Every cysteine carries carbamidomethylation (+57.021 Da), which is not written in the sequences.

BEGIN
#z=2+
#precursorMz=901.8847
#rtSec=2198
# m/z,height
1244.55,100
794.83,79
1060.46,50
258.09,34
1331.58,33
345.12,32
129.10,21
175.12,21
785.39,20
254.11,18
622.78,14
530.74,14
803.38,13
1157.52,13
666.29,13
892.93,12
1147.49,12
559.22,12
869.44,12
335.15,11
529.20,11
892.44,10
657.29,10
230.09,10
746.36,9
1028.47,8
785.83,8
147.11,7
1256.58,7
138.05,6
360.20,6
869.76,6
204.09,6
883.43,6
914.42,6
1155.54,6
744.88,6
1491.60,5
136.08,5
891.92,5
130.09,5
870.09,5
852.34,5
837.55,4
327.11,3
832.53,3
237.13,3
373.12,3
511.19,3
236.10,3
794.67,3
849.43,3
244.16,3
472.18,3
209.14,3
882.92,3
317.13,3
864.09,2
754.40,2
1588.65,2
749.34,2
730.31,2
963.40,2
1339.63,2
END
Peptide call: VDPCSPSPCGPNSICR
Assignment confidence: 99%
Chemical formula: C71H115N23O26S3
Theoretical neutral mass: 1801.7546 Da
Precursor mass error: +0.2 ppm
Share of listed intensity explained: 67%
Bond coverage: 11 of 15
Precursor neutral mass: 1801.755 Da
Order taken from the database: P8-C9, P11-I14
Ions assigned:
175.12,y1
230.09,internal PC-CO
258.09,internal PC
327.11,internal PCS-H2O
335.15,y2
345.12,internal PCS
373.12,internal DPC
472.18,b4
529.20,internal PCSPS
530.74,y9²⁺
559.22,b5
622.78,y11²⁺
657.29,y12-H2O²⁺
666.29,y12²⁺
746.36,y6
785.83,y14-H2O²⁺
794.83,y14²⁺
803.38,y7
852.34,y15²⁺
1060.46,y9
1147.49,y10
1244.55,y11
1331.58,y12
1491.60,y13

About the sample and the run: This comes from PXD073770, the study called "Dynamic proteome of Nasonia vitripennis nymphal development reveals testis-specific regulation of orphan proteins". Species of origin: Nasonia vitripennis. Proteolytic enzyme: trypsin. Note that the instrument was Q Exactive HF.